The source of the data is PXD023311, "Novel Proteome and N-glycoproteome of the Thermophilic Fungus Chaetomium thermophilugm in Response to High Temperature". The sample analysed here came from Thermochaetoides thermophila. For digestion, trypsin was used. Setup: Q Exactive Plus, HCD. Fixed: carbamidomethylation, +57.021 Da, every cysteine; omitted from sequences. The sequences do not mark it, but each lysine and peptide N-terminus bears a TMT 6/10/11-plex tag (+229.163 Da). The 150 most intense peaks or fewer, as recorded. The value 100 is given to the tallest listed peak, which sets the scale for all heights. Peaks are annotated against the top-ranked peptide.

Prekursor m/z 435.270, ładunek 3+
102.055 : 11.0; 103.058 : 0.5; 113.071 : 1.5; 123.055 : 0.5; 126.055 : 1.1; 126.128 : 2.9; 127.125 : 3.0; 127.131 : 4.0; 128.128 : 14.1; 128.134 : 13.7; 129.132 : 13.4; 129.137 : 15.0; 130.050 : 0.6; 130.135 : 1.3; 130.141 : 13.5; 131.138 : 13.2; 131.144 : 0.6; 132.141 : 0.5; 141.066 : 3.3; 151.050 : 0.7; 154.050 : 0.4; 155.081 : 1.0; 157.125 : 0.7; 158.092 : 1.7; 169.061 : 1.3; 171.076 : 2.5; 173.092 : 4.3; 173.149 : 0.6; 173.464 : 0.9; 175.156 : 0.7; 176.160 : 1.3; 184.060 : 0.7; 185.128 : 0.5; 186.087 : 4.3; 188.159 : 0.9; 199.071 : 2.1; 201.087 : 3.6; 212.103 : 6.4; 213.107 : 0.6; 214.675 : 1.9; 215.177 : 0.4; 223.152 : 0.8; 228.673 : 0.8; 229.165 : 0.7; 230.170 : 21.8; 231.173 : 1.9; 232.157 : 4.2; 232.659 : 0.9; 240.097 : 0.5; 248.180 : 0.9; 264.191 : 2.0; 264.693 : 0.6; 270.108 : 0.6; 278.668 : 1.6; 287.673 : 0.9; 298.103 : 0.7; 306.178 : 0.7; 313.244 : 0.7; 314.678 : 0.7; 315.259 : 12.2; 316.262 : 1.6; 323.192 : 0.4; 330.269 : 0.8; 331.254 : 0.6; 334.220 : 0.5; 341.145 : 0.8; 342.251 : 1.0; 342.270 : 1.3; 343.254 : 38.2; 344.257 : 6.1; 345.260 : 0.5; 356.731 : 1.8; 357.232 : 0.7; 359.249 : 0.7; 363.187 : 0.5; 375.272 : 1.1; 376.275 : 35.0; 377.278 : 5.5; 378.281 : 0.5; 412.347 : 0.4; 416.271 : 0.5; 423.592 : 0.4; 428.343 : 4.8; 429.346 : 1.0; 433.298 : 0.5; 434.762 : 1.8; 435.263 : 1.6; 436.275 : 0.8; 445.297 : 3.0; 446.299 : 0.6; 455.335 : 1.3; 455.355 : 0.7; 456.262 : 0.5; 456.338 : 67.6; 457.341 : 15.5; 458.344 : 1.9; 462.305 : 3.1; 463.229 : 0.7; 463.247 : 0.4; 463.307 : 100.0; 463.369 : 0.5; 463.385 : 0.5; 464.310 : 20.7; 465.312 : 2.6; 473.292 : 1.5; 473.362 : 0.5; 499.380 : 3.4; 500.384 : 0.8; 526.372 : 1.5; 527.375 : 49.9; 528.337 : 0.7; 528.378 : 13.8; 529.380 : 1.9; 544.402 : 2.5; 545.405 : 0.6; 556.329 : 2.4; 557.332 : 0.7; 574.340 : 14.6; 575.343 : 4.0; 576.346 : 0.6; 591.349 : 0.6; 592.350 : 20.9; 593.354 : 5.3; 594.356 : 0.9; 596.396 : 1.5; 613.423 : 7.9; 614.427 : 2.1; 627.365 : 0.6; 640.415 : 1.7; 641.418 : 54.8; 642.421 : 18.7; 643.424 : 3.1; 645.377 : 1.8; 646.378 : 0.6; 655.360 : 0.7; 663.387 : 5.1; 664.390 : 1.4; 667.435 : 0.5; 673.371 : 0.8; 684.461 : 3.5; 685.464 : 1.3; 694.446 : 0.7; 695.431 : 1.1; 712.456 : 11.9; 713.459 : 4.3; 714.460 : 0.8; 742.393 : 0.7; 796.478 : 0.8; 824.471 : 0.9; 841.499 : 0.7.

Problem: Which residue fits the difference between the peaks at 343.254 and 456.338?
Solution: The two peaks differ by 113.084; this matches leucine or isoleucine (L/I), residue mass 113.084.

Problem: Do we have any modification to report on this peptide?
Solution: No modification to report.

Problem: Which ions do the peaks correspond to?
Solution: 376.275 y1, 463.307 y2, 232.157 y2 2+, 592.350 y3, 663.387 y4, 343.254 b1, 456.338 b2, 527.375 b3, 641.418 b4, 712.456 b5, 841.499 b6, 359.249 y1-NH3, 445.297 y2-H2O, 223.152 y2-H2O 2+, 574.340 y3-H2O, 287.673 y3-H2O 2+, 645.377 y4-H2O, 323.192 y4-H2O 2+, 694.446 b5-H2O, 695.431 b5-NH3, 824.471 b6-NH3, 315.259 a1, 428.343 a2, 499.380 a3, 613.423 a4, 684.461 a5, 158.092 internal AN-CO, 173.092 internal AE-CO, 185.128 internal IA, 186.087 internal AN, 201.087 internal AE, 102.055 imm. E, 230.170 cleaved tag, 126.128 reporter ion, 127.125 reporter ion, 127.131 reporter ion, 128.128 reporter ion, 128.134 reporter ion, 129.132 reporter ion, 129.137 reporter ion, 130.135 reporter ion, 130.141 reporter ion, 131.138 reporter ion, 131.144 reporter ion, 103.058 imm. E iso1, 132.141 reporter ion iso1, 231.173 cleaved tag iso1, 232.659 y2 2+ iso1, 316.262 a1 iso1, 344.257 b1 iso1, 345.260 b1 iso2, 377.278 y1 iso1, 378.281 y1 iso2, 429.346 a2 iso1, 446.299 y2-H2O iso1, 457.341 b2 iso1, 458.344 b2 iso2, 464.310 y2 iso1, 465.312 y2 iso2, 500.384 a3 iso1, 528.378 b3 iso1, 529.380 b3 iso2, 575.343 y3-H2O iso1, 576.346 y3-H2O iso2, 593.354 y3 iso1, 594.356 y3 iso2, 614.427 a4 iso1, 642.421 b4 iso1, 643.424 b4 iso2, 646.378 y4-H2O iso1, 664.390 y4 iso1, 685.464 a5 iso1, 713.459 b5 iso1, 714.460 b5 iso2

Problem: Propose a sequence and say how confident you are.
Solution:
- IIANAESK | very high

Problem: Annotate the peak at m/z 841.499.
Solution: That's b6 at m/z 841.499, in other words the first 6 residues (IIANAE), charge 1+.

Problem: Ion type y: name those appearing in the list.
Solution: y1, y2, y3 and y4.